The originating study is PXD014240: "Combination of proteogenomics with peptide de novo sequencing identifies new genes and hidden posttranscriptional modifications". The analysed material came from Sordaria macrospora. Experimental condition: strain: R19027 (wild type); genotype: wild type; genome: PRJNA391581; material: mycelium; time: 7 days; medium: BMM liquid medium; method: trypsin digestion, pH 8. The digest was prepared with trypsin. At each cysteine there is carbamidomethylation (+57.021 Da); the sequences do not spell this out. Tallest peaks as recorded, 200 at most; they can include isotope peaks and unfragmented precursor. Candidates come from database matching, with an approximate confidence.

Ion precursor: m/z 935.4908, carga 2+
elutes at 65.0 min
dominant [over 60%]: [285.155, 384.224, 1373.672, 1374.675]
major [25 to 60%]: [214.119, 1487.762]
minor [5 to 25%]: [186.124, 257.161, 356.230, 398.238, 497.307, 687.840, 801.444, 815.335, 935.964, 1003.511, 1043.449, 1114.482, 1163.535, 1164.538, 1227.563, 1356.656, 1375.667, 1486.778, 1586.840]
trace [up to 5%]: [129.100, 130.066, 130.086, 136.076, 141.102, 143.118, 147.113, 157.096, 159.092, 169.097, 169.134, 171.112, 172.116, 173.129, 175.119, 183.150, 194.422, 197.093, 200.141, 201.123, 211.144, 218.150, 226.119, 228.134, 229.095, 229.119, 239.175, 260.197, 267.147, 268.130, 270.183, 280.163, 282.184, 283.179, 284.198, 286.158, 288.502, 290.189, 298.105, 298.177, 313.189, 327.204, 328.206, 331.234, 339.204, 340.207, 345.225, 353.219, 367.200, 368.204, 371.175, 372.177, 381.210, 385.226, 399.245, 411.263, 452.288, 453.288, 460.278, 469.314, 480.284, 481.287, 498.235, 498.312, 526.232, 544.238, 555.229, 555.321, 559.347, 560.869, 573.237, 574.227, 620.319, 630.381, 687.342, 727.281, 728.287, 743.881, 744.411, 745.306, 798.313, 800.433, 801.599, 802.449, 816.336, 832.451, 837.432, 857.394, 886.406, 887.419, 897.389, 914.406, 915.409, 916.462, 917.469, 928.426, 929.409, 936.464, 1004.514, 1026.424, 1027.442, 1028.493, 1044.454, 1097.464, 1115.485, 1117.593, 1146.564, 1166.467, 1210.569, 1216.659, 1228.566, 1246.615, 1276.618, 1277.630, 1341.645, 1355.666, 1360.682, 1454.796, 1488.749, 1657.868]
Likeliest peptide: NVAVIPLCSDGNAVEAIK
Reliability: 99%
Molecular formula: C80H136N22O27S | Calculated mass: 1868.9666 Da | Precursor error: +0.2 ppm | Backbone bonds with an ion: 15 of 17 | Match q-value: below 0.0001 | Protein match: Bms1-type G domain-containing protein (SMACR_06223, A0A8S8ZRF2) | Residues: 90-107 | Measured neutral mass: 1868.967 Da | Order taken from the database: N1-V2, G11-N12
Fragment annotation: [(129.100, "y1-H2O"), (130.086, "y1-NH3"), (143.118, "internal-VA-CO"), (147.113, "y1"), (171.112, "internal-VA"), (172.116, "internal-VA isotope"), (183.150, "internal-IP-CO"), (186.124, "a2"), (197.093, "b2-NH3"), (201.123, "internal-VE-CO"), (211.144, "internal-IP"), (214.119, "b2"), (229.119, "internal-VE"), (257.161, "a3"), (260.197, "y2"), (267.147, "b3-H2O"), (268.130, "b3-NH3"), (270.183, "internal-VAV"), (284.198, "internal-AVI"), (285.155, "b3"), (286.158, "b3 isotope"), (331.234, "y3"), (356.230, "a4"), (367.200, "b4-NH3"), (368.204, "b4-NH3 isotope"), (371.175, "internal-PLC"), (372.177, "internal-PLC isotope"), (384.224, "b4"), (385.226, "b4 isotope"), (460.278, "y4"), (469.314, "a5"), (480.284, "b5-NH3"), (481.287, "b5-NH3 isotope"), (497.307, "b5"), (498.312, "b5 isotope"), (559.347, "y5"), (573.237, "internal-PLCSD"), (630.381, "y6"), (687.342, "y13²⁺"), (743.881, "y14²⁺"), (801.444, "y8"), (802.449, "y8 isotope"), (916.462, "y9"), (917.469, "y9 isotope"), (1003.511, "y10"), (1004.514, "y10 isotope"), (1163.535, "y11"), (1164.538, "y11 isotope"), (1276.618, "y12"), (1355.666, "y13-H2O"), (1356.656, "y13-NH3"), (1373.672, "y13"), (1374.675, "y13 isotope"), (1375.667, "y13 2nd isotope")]